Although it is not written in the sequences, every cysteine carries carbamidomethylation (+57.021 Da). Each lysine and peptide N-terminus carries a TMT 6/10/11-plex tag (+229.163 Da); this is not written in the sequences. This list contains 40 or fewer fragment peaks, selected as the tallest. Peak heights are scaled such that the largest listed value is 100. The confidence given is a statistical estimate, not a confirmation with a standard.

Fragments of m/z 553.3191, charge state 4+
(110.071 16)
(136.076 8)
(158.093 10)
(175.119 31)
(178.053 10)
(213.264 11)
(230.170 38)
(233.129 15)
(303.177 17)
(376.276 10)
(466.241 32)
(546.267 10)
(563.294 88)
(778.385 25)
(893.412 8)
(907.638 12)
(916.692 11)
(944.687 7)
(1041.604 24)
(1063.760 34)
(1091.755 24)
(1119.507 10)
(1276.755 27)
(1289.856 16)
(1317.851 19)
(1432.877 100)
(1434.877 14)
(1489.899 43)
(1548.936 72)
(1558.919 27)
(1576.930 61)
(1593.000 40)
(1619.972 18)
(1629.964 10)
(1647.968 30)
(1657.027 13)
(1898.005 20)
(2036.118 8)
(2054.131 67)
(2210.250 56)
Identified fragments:
175.119: y1 +R
303.177: y3 +GA
466.241: y4 +Y
563.294: y5 +P
778.385: y8 +GSA
893.412: y9 +D
1119.507: y11 +PE
944.687: b2 +KK
1091.755: b3 +F
1317.851: b5 +PE
1432.877: b6 +D
1489.899: b7 +G
1576.930: b8 +S
1647.968: b9 +A
158.093: y1-NH3
546.267: y5-NH3
1558.919: b8-H2O
1629.964: b9-H2O
916.692: a2
1063.760: a3
1289.856: a5
1548.936: a8
1619.972: a9
2210.250: p
136.076: imm. Y
230.170: tag ion
Best hit: KKFPEDGSAPYGAR
Conf.: very high
Modifications: only the fixed ones
Monoisotopic mass: 2209.2464 Da
From protein: Fructose-1,6-bisphosphatase isozyme 2 (FBP2, O00757)
Organism: Homo sapiens
Precursor neutral mass: 2209.247 Da
Residues whose order the peaks leave open: K1-K2, P4-E5, G12-A13

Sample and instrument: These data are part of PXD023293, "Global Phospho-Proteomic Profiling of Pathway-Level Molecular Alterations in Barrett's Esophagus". Sampled organism(s): Homo sapiens. Biopsies lysed in 8 M urea, homogenized, reduced/alkylated, trypsin digested, TMT-11plex labelled and pooled; offline reverse-phase fractionation (discovery cohort); TiO2 phosphopeptide enrichment; Easy nLC 1200 nanoflow LC on Q Exactive HF-X, HCD; MaxQuant search. Protease: trypsin. Data were collected on Q Exactive HF-X. Fragment m/z values are singly charged equivalents where a charge could be assigned, and as recorded otherwise.